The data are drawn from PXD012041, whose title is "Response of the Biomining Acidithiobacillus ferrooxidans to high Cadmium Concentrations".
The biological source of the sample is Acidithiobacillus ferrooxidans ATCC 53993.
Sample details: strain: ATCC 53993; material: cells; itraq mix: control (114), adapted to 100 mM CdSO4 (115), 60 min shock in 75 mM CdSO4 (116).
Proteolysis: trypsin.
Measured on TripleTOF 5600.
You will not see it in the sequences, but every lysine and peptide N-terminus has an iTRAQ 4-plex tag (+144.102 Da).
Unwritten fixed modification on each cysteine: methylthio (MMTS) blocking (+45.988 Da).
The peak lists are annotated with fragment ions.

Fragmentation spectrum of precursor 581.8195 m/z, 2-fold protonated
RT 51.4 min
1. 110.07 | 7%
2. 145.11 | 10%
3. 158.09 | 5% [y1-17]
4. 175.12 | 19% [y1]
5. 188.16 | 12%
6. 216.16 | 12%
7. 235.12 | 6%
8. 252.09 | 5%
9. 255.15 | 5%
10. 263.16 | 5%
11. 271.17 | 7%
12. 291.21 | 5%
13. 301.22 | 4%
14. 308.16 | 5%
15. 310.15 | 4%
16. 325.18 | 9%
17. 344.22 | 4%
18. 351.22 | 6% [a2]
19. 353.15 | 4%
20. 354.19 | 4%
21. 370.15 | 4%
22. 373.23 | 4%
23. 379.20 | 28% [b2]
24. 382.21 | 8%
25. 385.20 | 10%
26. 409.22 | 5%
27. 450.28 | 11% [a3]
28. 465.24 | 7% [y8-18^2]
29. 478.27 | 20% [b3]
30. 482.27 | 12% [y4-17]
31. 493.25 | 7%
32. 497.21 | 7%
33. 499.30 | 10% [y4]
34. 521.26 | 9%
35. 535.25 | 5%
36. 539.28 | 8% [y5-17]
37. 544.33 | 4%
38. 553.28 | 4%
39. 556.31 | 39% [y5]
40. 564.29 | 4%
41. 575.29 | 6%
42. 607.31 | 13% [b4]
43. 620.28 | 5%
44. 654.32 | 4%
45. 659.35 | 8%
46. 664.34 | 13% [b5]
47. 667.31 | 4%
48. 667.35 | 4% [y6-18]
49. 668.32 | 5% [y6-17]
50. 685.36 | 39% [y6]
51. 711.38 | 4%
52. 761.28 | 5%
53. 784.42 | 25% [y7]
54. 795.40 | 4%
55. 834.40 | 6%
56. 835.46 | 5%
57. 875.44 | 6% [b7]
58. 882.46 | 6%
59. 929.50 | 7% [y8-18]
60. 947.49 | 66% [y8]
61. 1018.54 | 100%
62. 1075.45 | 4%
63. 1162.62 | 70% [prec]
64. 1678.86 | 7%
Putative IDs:
- AYVEGPNIR, probability 0.99
PTMs: only the fixed ones; Formula: C49[13C]3H83N14[15N]O15; Precursor mass error: -1.7 ppm; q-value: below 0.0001; Organism: Acidithiobacillus ferrooxidans; Order taken from the database: P6-N7